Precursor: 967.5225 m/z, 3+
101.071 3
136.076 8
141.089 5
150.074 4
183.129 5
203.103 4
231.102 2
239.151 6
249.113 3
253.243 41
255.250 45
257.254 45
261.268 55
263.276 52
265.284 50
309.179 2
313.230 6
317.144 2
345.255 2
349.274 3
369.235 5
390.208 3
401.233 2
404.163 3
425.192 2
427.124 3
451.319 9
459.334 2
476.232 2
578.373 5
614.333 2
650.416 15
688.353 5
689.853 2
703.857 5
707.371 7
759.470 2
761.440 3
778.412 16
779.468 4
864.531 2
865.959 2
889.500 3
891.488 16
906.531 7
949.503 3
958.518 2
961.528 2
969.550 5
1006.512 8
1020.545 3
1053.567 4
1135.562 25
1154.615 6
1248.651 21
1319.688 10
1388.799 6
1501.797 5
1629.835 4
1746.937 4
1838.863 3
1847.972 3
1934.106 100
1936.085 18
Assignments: 101.071 imm Q; 451.319 y1; 650.416 y3; 707.371 b3; 761.440 y4-NH3; 778.412 b4; 889.500 y5-NH3; 891.488 b5; 906.531 y5; 1006.512 b6; 1053.567 y6; 1135.562 b7; 1154.615 y7; 1248.651 b8; 1319.688 b9; 1501.797 b11-H2O; 1629.835 b12-H2O; 1746.937 b13; 1847.972 b14
Best candidate: [TMTpro]-C[Carbamidomethyl]IEALDELASLQVTM[Oxidation]QQAQK[TMTpro]
ID confidence: near certain
Lower-ranked matches: nothing close
PTMs: a TMTpro tag on the N-terminus, carbamidomethylation on C1, oxidation on M15 and a TMTpro tag on K20
Precursor error: +6.1 ppm
Intensity explained: 24%
Backbone bonds with an ion: 12 of 19
Neutral mass: 2899.546 Da
Residues the ladder does not order: C1-E3, S10-V13, A18-Q19

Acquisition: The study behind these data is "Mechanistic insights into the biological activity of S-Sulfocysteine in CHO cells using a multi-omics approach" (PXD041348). Derived from Cricetulus griseus. Conditions of this sample: run type: fraction series; strain: CHO-K1 GS; material: cells; extract: tryptic peptides, high pH reversed-phase fraction; fraction: fraction 3. The proteins had been digested by trypsin. Instrument: timsTOF Pro.